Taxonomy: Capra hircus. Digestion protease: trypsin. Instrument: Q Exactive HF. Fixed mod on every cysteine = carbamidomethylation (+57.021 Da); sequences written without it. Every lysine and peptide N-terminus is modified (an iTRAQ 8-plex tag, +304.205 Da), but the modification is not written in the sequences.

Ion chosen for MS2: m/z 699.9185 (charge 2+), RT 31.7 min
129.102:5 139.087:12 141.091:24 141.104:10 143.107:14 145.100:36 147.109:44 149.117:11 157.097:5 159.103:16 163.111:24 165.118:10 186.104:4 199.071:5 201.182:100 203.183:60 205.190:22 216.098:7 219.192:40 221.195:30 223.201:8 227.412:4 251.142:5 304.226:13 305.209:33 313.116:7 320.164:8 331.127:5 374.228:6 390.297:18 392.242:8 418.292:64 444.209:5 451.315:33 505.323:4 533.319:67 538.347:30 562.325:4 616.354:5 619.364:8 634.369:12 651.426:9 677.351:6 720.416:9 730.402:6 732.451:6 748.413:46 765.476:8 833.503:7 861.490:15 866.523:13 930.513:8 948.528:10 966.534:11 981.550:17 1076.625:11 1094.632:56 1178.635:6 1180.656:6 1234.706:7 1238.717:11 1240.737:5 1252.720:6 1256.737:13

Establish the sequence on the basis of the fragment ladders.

With m/z 699.9185 and charge 2+, the precursor has a neutral mass of 1397.822 Da.

From the C-terminus, the y series, with water plus one proton (19.018) as its origin:
y1 451.315: +432.297 = K(+304.21)
y2 538.347: +87.032 = S
y3 651.426: +113.079 = L/I
y4 765.476: +114.050 = N
y5 866.523: +101.047 = T
y6 981.550: +115.027 = D
Delta mass, final y ion to intact peptide (MH+): 417.28 = L/I with the terminal +304.21

b ladder, starting at 1.007 for a proton, read from the N-terminus:
b1 418.292: +417.285 = L/I with the terminal +304.21
b2 533.319: +115.027 = D
b3 634.369: +101.050 = T
b4 748.413: +114.044 = N
b5 861.490: +113.077 = L/I
b6 948.528: +87.038 = S
Difference between MH+ less water and the last b ion: 432.29 = K(+304.21)

The sequence assigned to this spectrum is IDTNLSK, and its computed mass is 1397.834 Da. The mass differences alone cannot distinguish L from I.

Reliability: 99%
Fragment ions: 451.315 (y(1)), 538.347 (y(2)), 651.426 (y(3)), 765.476 (y(4)), 866.523 (y(5)), 981.550 (y(6)), 418.292 (b(1)), 533.319 (b(2)), 634.369 (b(3)), 748.413 (b(4)), 861.490 (b(5)), 948.528 (b(6)), 374.228 (y(4)-18^2+), 616.354 (b(3)-18), 730.402 (b(4)-18), 930.513 (b(6)-18), 390.297 (a(1)), 505.323 (a(2)), 720.416 (a(4)), 833.503 (a(5)), 444.209 (int DTNL), 305.209 (tag ion)